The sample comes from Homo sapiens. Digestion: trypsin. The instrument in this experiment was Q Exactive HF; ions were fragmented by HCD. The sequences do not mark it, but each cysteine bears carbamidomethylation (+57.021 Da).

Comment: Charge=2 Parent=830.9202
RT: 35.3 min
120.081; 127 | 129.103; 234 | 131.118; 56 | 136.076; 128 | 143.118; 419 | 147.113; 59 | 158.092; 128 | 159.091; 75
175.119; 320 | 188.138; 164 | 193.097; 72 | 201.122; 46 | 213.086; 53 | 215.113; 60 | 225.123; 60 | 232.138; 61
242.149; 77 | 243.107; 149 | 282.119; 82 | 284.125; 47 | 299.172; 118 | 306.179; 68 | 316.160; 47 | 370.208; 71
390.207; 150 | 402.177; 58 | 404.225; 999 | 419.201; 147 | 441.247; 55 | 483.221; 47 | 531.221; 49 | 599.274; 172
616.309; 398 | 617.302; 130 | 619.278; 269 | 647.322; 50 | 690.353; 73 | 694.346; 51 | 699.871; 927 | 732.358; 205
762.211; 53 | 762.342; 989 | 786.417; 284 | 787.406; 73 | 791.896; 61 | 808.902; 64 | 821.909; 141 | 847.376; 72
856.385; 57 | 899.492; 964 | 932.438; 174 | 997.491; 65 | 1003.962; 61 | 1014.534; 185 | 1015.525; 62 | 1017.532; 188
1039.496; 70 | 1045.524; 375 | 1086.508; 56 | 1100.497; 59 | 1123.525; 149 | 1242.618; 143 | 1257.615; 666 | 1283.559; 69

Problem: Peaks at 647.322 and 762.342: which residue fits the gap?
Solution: It works out to 115.020, which fits aspartate (D) (residue mass 115.027).

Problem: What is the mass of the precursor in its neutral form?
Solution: 1659.826 Da, i.e. (m/z − 1.00728) × 2.

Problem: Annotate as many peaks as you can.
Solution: 175.119: y1 +R, 232.138: y2 +G, 404.225: y4 +AT, 616.309: y6 +PD, 786.417: y8 +GI, 899.492: y9 +I, 1014.534: y10 +D, 1242.618: y12 +EV, 699.871: y13++ +R, 419.201: b3 +FDR, 647.322: b5 +EV, 762.342: b6 +D, 932.438: b8 +IG, 1045.524: b9 +I, 1257.615: b11 +PD, 158.092: y1-NH3, 215.113: y2-NH3, 316.160: y3-NH3, 599.274: y6-NH3, 441.247: y9-H2O++, 997.491: y10-NH3, 402.177: b3-NH3, 531.221: b4-NH3, 1017.532: a9, 821.909: precursor-H2O++, 213.086: int(PD), 284.125: int(PDA), 120.081: immonium F

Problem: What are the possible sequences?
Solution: FDREVDIGIPDATGR (prob. 99%)

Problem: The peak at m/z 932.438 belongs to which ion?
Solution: You are looking at b8 at m/z 932.438, which corresponds to the first 8 residues (FDREVDIG), charge 1+.

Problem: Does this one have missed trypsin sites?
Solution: 1, on the C-terminal side of R3.

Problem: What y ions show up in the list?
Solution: y1, y2, y4, y6, y8, y9, y10, y12 and y13.